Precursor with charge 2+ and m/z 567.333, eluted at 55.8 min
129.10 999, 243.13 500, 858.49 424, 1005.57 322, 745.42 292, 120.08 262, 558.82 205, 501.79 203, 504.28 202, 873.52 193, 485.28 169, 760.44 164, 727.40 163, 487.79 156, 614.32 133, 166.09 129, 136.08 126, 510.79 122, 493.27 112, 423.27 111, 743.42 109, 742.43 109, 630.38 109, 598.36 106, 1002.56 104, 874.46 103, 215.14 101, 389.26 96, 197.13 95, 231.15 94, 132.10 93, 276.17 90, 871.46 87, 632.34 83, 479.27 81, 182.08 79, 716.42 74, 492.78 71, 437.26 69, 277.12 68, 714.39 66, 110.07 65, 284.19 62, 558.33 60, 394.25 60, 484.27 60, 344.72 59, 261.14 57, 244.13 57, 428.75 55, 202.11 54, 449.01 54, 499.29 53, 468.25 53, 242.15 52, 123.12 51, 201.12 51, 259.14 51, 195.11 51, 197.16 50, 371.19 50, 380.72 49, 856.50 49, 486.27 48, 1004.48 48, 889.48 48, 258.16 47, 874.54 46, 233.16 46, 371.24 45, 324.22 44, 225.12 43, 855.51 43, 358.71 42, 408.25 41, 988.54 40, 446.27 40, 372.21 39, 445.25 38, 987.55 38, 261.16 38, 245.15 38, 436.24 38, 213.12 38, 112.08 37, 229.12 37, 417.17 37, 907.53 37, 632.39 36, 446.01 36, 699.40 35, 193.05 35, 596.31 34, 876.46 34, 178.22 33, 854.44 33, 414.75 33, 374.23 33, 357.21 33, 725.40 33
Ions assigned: 120.08 is F immonium | 132.10 is y1 | 201.12 is int ID-CO | 229.12 is int ID | 233.16 is int FI-CO | 242.15 is int QL | 243.13 is y2-H2O | 244.13 is b4-NH3(2+) | 258.16 is b2-H2O | 259.14 is b2-NH3 | 261.14 is y2 | 261.16 is int FI | 276.17 is b2 | 357.21 is int IDK | 371.19 is int QLE | 371.24 is b3-H2O | 372.21 is b6-NH3(2+) | 374.23 is y3 | 380.72 is b6(2+) | 389.26 is b3 | 428.75 is b7-NH3(2+) | 437.26 is b7(2+) | 484.27 is y4-H2O | 486.27 is b4-H2O | 492.78 is b8-H2O(2+) | 493.27 is b8-NH3(2+) | 499.29 is int KQLE | 501.79 is b8(2+) | 504.28 is b4 | 558.33 is precursor-H2O(2+) | 558.82 is precursor-NH3(2+) | 630.38 is y5 | 727.40 is y6-H2O | 742.43 is b6-H2O | 745.42 is y6 | 760.44 is b6 | 855.51 is b7-H2O | 856.50 is b7-NH3 | 858.49 is y7 | 873.52 is b7 | 987.55 is y8-H2O | 988.54 is y8-NH3 | 1002.56 is b8 | 1005.57 is y8
First choice: KFIDKQLEL - very high, 99%
Mods: none
Elemental formula: C53H88N12O15
Calculated monoisotopic mass: 1132.6492 Da
Backbone bonds with an ion: 7 of 8
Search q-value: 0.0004
From protein: Mitofusin-2 (MFN2, O95140)
Taxon: Homo sapiens
Residues whose order the peaks leave open: K5-Q6

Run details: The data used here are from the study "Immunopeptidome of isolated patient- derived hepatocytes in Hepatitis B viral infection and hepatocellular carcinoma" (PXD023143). Sample origin: Homo sapiens. Sample details: extract: HLA-I bound peptides (immunoprecipitation). The spectra come from peptides that were not subjected to protease digestion. Spectra were recorded on Orbitrap Fusion Lumos using HCD fragmentation.